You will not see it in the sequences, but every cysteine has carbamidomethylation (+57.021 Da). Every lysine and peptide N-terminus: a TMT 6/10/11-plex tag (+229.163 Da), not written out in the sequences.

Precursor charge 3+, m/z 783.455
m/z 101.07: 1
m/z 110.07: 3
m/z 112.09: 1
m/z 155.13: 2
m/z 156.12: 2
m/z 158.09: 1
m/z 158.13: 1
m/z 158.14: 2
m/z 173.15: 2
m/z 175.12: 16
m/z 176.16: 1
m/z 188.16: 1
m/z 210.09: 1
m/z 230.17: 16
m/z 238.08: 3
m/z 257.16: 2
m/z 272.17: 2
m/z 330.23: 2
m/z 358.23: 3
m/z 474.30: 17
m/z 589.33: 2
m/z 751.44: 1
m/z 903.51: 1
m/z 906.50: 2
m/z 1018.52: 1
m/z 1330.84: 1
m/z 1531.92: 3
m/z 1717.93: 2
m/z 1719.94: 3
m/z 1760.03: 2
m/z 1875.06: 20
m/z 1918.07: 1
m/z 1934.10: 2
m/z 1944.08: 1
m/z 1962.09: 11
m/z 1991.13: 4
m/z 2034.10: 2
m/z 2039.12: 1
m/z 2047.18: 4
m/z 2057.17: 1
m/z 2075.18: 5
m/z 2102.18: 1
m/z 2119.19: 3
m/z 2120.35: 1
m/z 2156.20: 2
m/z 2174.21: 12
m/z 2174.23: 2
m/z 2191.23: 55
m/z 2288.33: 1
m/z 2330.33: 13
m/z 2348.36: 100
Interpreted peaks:
immonium Q	101.07
immonium R-NH3	112.09
y1-NH3	158.09
y1	175.12
intact tag	230.17
y2-NH3	257.16
a1	330.23
b1	358.23
y4	474.30
y5	589.33
y9	1018.52
b6	1330.84
b8	1531.92
b10	1760.03
b11	1875.06
y13	1934.10
b12-H2O	1944.08
b12	1962.09
y14	1991.13
a13	2047.18
b13-H2O	2057.17
b13	2075.18
b14	2174.23
precursor	2348.36
Best match: QGSNKKSNVEDSIVR, probability 0.99
Calculated mass: 2347.3428 Da | Matched intensity: 64% | Cleavages seen: 9 of 14 | Taxon: Homo sapiens | Precursor neutral mass: 2347.343 Da

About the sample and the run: Sample from Homo sapiens. The sample: strain: iPSC line with NKX2-1 GFP and SFTPC tdTomato reporters; material: iPSC-derived alveolar epithelial type 2 cells; genotype: doxycycline-inducible KRAS G12D in AAVS1; extract: whole proteome; tmt mix: doxycycline vs vehicle. Protease for the digest: trypsin. Run on Q Exactive HF-X. Peaks come from MaxQuant's processed lists, in which most multiply charged fragments are given as 1+.